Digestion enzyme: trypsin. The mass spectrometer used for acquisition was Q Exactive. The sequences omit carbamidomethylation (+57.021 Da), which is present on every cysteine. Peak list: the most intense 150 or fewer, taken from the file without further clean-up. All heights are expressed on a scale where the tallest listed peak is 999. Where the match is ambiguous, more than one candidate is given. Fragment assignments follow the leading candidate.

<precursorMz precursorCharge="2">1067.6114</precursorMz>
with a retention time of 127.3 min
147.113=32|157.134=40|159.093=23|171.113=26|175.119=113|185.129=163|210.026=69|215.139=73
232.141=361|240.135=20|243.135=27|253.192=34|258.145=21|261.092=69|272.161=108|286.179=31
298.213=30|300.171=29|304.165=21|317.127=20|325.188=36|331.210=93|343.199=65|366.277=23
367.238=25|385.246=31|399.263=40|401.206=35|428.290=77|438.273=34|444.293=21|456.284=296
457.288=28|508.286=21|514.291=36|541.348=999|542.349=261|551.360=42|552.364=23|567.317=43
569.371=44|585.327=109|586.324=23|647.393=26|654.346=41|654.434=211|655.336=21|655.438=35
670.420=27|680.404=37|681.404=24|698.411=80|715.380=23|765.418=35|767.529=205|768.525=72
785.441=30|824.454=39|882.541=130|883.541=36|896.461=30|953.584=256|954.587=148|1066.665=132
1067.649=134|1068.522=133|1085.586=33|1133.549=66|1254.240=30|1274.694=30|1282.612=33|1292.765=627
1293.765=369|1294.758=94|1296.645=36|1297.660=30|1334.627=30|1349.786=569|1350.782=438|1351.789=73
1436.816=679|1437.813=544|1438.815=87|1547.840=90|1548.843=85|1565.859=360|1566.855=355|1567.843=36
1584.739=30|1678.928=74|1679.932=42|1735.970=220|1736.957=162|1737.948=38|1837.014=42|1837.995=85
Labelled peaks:
157.13	a(2)
171.11	int. GL
175.12	y(1)
185.13	b(2)
215.14	int. LT
232.14	y(2)
243.14	int. LE
272.16	int. LTG
286.18	int. ALT
298.21	b(3)
331.21	y(3)
343.20	int. ALTG
367.24	int. PLVG
385.25	int. LTGL
399.26	b(4)
401.21	int. TGLE
428.29	a(5)
438.27	b(5)-18
444.29	y(4)
456.28	b(5)
457.29	b(5) 13C
541.35	y(5)
542.35	y(5) 13C
551.36	b(6)-18
552.36	b(6)-18 13C
569.37	b(6)
654.43	y(6)
655.44	y(6) 13C
670.42	a(7)
680.40	b(7)-18
681.40	b(7)-18 13C
698.41	b(7)
767.53	y(7)
768.53	y(7) 13C
785.44	b(8)
824.45	b(9)-18
882.54	y(8)
883.54	y(8) 13C
953.58	y(9)
954.59	y(9) 13C
1292.77	y(12)
1293.77	y(12) 13C
1294.76	y(12) 13C2
1349.79	y(13)
1350.78	y(13) 13C
1351.79	y(13) 13C2
1436.82	y(14)
1437.81	y(14) 13C
1438.82	y(14) 13C2
1547.84	y(15)-18
1548.84	y(15)-18 13C
1565.86	y(15)
1566.86	y(15) 13C
1678.93	y(16)
1679.93	y(16) 13C
1735.97	y(17)
1837.01	y(18)
Candidates, best first:
* LALTGLESGPELADLLPLVGR (99%)
PTMs: none
Molecular formula: C96H164N24O30
Theoretical neutral mass: 2133.2045 Da
Mass error: +1.7 ppm
Explained intensity: 83%
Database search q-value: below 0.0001
Observed mass: 2133.208 Da
Order taken from the database: L1-A2, P10-L12